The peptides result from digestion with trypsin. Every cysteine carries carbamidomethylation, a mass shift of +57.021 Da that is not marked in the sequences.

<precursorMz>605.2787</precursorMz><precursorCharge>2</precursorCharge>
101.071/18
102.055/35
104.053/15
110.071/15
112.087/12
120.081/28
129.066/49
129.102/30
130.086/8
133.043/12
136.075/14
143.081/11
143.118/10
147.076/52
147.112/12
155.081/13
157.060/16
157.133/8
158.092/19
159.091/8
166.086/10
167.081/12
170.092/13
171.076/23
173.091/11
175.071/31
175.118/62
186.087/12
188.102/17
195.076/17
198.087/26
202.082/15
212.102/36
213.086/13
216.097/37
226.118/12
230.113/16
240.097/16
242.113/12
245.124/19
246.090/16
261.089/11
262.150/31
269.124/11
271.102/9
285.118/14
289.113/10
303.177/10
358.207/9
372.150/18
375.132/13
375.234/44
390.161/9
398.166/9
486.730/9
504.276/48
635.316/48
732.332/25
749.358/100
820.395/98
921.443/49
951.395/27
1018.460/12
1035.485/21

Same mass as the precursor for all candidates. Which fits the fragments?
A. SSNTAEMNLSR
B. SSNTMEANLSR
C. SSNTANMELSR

C (SSNTANMELSR). Matched b and y ions per candidate: 10 for A, 9 for B and 12 for C.

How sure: 0.99
Fragment annotation: immonium E = 102.055 | immonium M = 104.053 | immonium R-NH3 = 112.087 | a2 = 147.076 | internal TA-H2O = 155.081 | b2-H2O = 157.060 | y1-NH3 = 158.092 | internal TA = 173.091 | b2 = 175.071 | y1 = 175.118 | internal AN = 186.087 | internal NT-CO = 188.102 | internal NT-H2O = 198.087 | internal SN = 202.082 | internal NT = 216.097 | y2-NH3 = 245.124 | internal NM = 246.090 | internal ME = 261.089 | y2 = 262.150 | b3-H2O = 271.102 | b3 = 289.113 | y3-NH3 = 358.207 | b4-H2O = 372.150 | internal NME = 375.132 | y3 = 375.234 | b4 = 390.161 | y4 = 504.276 | y5 = 635.316 | y6-NH3 = 732.332 | y6 = 749.358 | y7 = 820.395 | y8 = 921.443 | y9-NH3 = 1018.460 | y9 = 1035.485